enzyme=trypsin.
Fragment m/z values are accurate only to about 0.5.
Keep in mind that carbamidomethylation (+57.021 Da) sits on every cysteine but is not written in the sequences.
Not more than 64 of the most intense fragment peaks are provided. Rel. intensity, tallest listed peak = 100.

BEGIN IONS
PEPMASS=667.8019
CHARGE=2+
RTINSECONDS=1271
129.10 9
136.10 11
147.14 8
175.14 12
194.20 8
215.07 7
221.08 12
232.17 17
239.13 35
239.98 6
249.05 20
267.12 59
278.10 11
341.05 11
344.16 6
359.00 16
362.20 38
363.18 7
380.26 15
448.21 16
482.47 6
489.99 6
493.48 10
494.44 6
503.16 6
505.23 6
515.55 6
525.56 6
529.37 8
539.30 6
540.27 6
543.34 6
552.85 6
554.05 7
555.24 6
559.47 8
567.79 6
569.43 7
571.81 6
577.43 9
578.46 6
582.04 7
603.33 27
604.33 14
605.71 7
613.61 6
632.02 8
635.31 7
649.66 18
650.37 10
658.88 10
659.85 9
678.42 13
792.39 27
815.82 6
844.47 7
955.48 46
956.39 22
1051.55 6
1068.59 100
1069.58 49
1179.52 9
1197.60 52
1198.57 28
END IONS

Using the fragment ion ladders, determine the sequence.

Neutral mass 1333.589 Da (precursor m/z 667.8019, 2+).

We read the y series from the C-terminus, starting from water plus a proton (19.018):
y1 175.14: +156.12 = R
y2 232.17: +57.03 = G
y4 448.21: +216.04 = a gap that fits D + T, or E + S (order open)
y5 577.43: +129.22 = E
y6 678.42: +100.99 = T
y7 792.39: +113.97 = N
y8 955.48: +163.09 = Y
y9 1068.59: +113.11 = L/I
y10 1197.60: +129.01 = E
From the final y ion to the full peptide (MH+): 137.00 = H

The b ladder begins at 1.007 (a proton) and is read from the N-terminus:
b2 267.12: +266.11 = a gap that fits E + H (order open)
b3 380.26: +113.14 = L/I
b4 543.34: +163.08 = Y

Reading, N- to C-terminus: HELYNTE{216.04}GR (unresolved stretches are given as masses). Leu and Ile weigh the same, so both are written L.

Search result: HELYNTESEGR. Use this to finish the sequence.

216.04: SE, 216.075 by calculation
The whole peptide comes to 1333.590 Da, against 1333.589 measured.

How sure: 99%
Peak identities: 136.10 Y immonium, 175.14 y1, 215.07 y2-NH3, 232.17 y2, 239.13 a2, 249.05 b2-H2O, 267.12 b2, 344.16 y3-NH3, 362.20 b3-H2O, 380.26 b3, 448.21 y4, 543.34 b4, 577.43 y5, 658.88 precursor-H2O^2, 678.42 y6, 792.39 y7, 955.48 y8, 956.39 y8 13C, 1051.55 y9-NH3, 1068.59 y9, 1069.58 y9 13C, 1179.52 y10-H2O, 1197.60 y10, 1198.57 y10 13C